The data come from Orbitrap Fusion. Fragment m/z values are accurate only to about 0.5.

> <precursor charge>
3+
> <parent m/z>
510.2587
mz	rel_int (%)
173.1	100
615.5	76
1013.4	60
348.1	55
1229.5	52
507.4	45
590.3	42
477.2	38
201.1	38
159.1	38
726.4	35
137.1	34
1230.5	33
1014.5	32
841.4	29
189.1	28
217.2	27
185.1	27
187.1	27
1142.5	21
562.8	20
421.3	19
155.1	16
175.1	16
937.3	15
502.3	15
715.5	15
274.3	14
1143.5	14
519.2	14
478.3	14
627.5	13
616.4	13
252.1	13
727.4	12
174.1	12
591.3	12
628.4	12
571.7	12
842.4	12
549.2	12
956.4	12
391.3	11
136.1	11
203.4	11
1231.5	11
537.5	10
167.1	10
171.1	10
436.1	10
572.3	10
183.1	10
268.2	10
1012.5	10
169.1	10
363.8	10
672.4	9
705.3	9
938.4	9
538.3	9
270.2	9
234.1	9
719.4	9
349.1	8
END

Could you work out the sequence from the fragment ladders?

Precursor (3+) at m/z 510.2587: neutral mass 1527.754 Da.

y ions, from the C-terminus, starting at water plus a proton (19.018):
y? 185.1: +166.1 = a gap (residues unknown)
y? 348.1: +163.0 = Y
y? 477.2: +129.1 = E
y? 590.3: +113.1 = L/I
y? 726.4: +136.1 = a gap (residues unknown)
y? 841.4: +115.0 = D
y? 956.4: +115.0 = D
y? 1013.4: +57.0 = G
y? 1142.5: +129.1 = E
y? 1229.5: +87.0 = S
The gap from the last y ion to the whole peptide (MH+) is 299.3, which corresponds to perhaps L/I + W (order unknown)

Combined: <299.3>SEGDD<136.1>LEY<166.1>. These steps give only the mass of each gap. Each L may be isoleucine.

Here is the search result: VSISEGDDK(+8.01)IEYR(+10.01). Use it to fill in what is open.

299.3: VSI, 299.185 by calculation
136.1: K(+8.01), 136.109 by calculation
166.1: R(+10.01), 166.109 by calculation
Calculated mass 1527.754 Da; observed 1527.754 Da.

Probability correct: 0.99
Peak annotations: 185.1 -> y1, 348.1 -> y2, 477.2 -> y3, 590.3 -> y4, 726.4 -> y5, 363.8 -> y5(2+), 841.4 -> y6, 421.3 -> y6(2+), 956.4 -> y7, 1013.4 -> y8, 507.4 -> y8(2+), 1142.5 -> y9, 571.7 -> y9(2+), 1229.5 -> y10, 615.5 -> y10(2+), 715.5 -> y12(2+), 187.1 -> b2, 167.1 -> y1-H2O, 169.1 -> b2-H2O, 159.1 -> a2, 136.1 -> Imm-Y, 478.3 -> y3 isotope, 727.4 -> y5 isotope, 842.4 -> y6 isotope, 1014.5 -> y8 isotope, 1143.5 -> y9 isotope, 1230.5 -> y10 isotope